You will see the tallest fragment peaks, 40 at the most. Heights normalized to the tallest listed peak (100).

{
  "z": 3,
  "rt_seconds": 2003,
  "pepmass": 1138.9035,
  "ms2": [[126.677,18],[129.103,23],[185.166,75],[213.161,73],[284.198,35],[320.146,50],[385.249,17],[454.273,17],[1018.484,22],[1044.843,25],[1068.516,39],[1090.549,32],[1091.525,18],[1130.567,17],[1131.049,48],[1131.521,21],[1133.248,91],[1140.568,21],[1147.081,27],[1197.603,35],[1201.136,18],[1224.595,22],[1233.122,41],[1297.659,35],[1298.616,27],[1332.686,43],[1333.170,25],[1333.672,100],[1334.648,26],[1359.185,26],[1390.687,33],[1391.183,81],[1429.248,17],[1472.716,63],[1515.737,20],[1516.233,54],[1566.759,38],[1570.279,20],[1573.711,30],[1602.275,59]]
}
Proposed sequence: IVATSYDAEATLN(deam)ELM(ox)GTGKPHYTAFISGPSR
Conf.: likely
Alternatives: nothing close
Matched peaks:
185.166,a(2)
213.161,b(2)
284.198,b(3)
385.249,b(4)
454.273,b(5)-H2O
1090.549,b(21)++
1133.248,parent-NH3+++
1147.081,y(21)++
1197.603,y(22)++
1224.595,y(23)-NH3++
1233.122,y(23)++
1297.659,y(24)++
1332.686,y(12)
1333.170,y(25)++
1390.687,y(26)++
1391.183,b(26)-H2O++
1515.737,y(28)++
1516.233,y(28)++ M+1

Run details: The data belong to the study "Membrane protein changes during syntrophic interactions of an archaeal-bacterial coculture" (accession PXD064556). Species listed for the study: Nitratidesulfovibrio vulgaris str. Hildenborough and Methanococcus maripaludis S2. Recorded for this sample: material: whole cells; medium: CCMA medium, anaerobic, 37 °C; time: stationary phase. Digestion of the proteins employed trypsin. The peptide ions were fragmented by HCD; the mass spectrometer was Orbitrap Exploris 480.